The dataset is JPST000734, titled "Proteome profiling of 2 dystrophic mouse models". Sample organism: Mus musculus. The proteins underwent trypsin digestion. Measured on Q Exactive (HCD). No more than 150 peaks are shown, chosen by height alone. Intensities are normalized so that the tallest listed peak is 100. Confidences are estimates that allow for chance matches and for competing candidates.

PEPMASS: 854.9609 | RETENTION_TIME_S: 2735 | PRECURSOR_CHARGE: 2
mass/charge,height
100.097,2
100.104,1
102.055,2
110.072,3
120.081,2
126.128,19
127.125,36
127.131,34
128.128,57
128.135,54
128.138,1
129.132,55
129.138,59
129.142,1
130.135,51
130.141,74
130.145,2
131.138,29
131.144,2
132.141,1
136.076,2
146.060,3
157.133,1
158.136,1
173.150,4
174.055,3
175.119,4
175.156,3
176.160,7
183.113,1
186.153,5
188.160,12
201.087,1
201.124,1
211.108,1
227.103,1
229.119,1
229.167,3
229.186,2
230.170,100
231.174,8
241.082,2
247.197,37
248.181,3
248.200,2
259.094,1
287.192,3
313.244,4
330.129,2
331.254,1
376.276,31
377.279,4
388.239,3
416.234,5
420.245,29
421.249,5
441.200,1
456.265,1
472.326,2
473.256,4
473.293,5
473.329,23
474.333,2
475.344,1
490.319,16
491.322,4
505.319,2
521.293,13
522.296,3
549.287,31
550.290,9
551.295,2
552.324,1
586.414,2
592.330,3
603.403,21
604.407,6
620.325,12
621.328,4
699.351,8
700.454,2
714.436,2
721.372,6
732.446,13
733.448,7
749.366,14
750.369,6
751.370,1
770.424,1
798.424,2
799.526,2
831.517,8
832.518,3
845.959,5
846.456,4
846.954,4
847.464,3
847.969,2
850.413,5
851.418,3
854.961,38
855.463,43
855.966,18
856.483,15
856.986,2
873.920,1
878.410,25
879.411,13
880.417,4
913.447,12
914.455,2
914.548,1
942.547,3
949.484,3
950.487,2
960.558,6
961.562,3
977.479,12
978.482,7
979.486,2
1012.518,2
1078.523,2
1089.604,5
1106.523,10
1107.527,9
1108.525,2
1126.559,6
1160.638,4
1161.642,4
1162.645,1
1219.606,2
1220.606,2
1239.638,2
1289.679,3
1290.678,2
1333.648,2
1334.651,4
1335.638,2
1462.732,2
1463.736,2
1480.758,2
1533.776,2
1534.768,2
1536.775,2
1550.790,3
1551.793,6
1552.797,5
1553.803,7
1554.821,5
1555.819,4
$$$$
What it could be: {"[+229.1629]-W[+3.9949]EAEEVELNK[+229.1629]": "90%"}
Modifications: a TMT 6/10/11-plex tag on the N-terminus, oxidation to kynurenine on W1 and a TMT 6/10/11-plex tag on K10 | Elemental formula: C70[13C]8H123N15[15N]2O25 | Theoretical neutral mass: 1707.9085 Da | Mass error: -0.7 ppm | Share of listed intensity explained: 81% | Observed mass: 1707.907 Da | Order not shown by the fragments: none
Marked peaks: 230.170 [intact tag]; 130.141 [tag reporter]; 129.138 [tag reporter]; 128.128 [tag reporter]; 129.132 [tag reporter]; 128.135 [tag reporter]; 130.135 [tag reporter]; 855.463 [parent 2+ isotope]; 854.961 [parent 2+]; 127.125 [tag reporter]; 127.131 [tag reporter]; 376.276 [y1]; 549.287 [b2]; 131.138 [tag reporter]; 420.245 [b1]; 878.410 [b5]; 603.403 [y3]; 126.128 [tag reporter]; 855.966 [parent 2+ 2nd isotope]; 490.319 [y2]; 749.366 [b4]; 732.446 [y4]; 879.411 [b5 isotope]; 521.293 [a2]; 977.479 [b6]; 620.325 [b3]; 1106.523 [b7]; 1107.527 [b7 isotope]; 550.290 [b2 isotope]; 831.517 [y5]; 231.174 [intact tag isotope]; 733.448 [y4 isotope]; 978.482 [b6 isotope]; 750.369 [b4 isotope]; 960.558 [y6]; 604.407 [y3 isotope]; 721.372 [a4]; 473.293 [y2-NH3]; 850.413 [a5]; 421.249 [b1 isotope]; 845.959 [parent-H2O 2+]; 1089.604 [y7]; 621.328 [b3 isotope]; 1161.642 [y8 isotope]; 491.322 [y2 isotope]; 1160.638 [y8]; 846.456 [parent-H2O 2+ isotope]; 377.279 [y1 isotope]; 880.417 [b5 2nd isotope]; 846.954 [parent-H2O 2+ 2nd isotope]; 961.562 [y6 isotope]; 1289.679 [y9]; 832.518 [y5 isotope]; 851.418 [a5 isotope]; 522.296 [a2 isotope]; 942.547 [y6-H2O]; 949.484 [a6]; 592.330 [a3]; 1219.606 [b8]; 714.436 [y4-H2O]; 1108.525 [b7 2nd isotope]; 1220.606 [b8 isotope]; 131.144 [tag reporter]; 979.486 [b6 2nd isotope]; 102.055 [immonium E]; 1290.678 [y9 isotope]; 950.487 [a6 isotope]; 1333.648 [b9]; 1078.523 [a7]; 241.082 [internal EE-H2O]; 551.295 [b2 2nd isotope]; 330.129 [internal EAE]; 130.145 [tag reporter]; 259.094 [internal EE]; 128.138 [tag reporter]; 201.124 [internal EV-CO]; 129.142 [tag reporter]; 211.108 [internal EV-H2O]; 1162.645 [y8 2nd isotope]; 132.141 [tag reporter isotope]; 201.087 [internal EA]; 751.370 [b4 2nd isotope]; 229.119 [internal EV]